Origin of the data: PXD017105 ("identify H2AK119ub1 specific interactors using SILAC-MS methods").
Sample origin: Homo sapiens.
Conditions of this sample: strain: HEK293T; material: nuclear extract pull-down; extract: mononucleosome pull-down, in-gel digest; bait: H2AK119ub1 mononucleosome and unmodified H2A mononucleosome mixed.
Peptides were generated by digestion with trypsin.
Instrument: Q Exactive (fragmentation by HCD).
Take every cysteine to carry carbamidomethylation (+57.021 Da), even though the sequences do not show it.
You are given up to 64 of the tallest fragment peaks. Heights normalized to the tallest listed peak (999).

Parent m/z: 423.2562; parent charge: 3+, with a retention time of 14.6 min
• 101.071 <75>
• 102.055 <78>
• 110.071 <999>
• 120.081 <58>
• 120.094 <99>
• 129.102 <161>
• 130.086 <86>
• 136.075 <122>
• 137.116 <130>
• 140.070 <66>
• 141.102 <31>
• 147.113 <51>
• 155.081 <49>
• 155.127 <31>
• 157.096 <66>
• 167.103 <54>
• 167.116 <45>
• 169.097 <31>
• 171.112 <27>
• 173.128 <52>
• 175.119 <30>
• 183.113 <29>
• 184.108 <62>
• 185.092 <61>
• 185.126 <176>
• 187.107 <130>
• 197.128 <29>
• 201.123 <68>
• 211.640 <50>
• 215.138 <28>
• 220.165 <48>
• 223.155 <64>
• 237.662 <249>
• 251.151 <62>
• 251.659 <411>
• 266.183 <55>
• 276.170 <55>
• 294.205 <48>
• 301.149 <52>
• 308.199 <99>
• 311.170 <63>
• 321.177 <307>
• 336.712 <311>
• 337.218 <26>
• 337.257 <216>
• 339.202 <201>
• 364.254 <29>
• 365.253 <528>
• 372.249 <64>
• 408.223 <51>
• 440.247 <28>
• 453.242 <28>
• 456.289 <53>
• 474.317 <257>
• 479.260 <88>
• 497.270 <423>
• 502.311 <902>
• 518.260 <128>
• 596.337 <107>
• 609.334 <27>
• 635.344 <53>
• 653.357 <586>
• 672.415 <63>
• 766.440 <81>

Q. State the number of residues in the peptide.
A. Its length is 12 residues.

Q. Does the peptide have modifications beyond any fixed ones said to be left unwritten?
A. Yes. Reportable: a heavy SILAC label on R1 and a heavy SILAC label on R12.

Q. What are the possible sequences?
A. R[Label:13C(6)15N(4)]VVHLGVGTPGR[Label:13C(6)15N(4)]
Assignment confidence: 99%

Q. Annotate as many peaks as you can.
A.
y1	185.126
y3	339.202
y4	440.247
y5	497.270
y6	596.337
y7	653.357
y8	766.440
b2	266.183
b3	365.253
b4	502.311
b4++	251.659
b5++	308.199
b6	672.415
b6++	336.712
y1-H2O	167.116
y5-H2O	479.260
y7-H2O	635.344
a3	337.257
a4	474.317
internal-GV-CO	129.102
internal-PG	155.081
internal-GV	157.096
internal-LG	171.112
internal-HL-CO	223.155
internal-HL	251.151
imm. H	110.071

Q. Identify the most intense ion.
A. What appears at m/z 110.071 is imm. H, namely the immonium ion of histidine.

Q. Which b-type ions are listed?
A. b2, b3, b4, b5 and b6.

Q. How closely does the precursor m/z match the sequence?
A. From the calculated m/z, 423.2547, an error of +3.5 ppm follows.

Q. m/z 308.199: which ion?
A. Peak m/z 308.199 -> b5++: the first 5 residues (RVVHL), charge 2+.